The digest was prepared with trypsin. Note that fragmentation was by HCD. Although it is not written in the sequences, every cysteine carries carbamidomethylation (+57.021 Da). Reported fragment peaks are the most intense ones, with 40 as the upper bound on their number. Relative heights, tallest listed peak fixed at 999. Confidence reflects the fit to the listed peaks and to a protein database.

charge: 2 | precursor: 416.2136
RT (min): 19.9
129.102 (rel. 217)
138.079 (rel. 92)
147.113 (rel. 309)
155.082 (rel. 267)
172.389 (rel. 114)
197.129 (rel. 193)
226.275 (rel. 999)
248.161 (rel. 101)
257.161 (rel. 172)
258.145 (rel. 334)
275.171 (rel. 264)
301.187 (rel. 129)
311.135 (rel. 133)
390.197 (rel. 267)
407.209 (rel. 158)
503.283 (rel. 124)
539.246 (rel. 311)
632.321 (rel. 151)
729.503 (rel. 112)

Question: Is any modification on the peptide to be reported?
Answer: No, none.

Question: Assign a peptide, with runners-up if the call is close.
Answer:
  QAEIDQK | high

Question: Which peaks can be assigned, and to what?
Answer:
mz,ion
129.102,y1-H2O
147.113,y1
257.161,y2-H2O
258.145,y2-NH3
275.171,y2
311.135,b3-H2O
390.197,y3
407.209,prec-H2O(2+)
503.283,y4
539.246,b5-H2O
632.321,y5

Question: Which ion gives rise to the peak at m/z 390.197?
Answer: The peak at m/z 390.197 comes from y3, that is, the last 3 residues (DQK), charge 1+.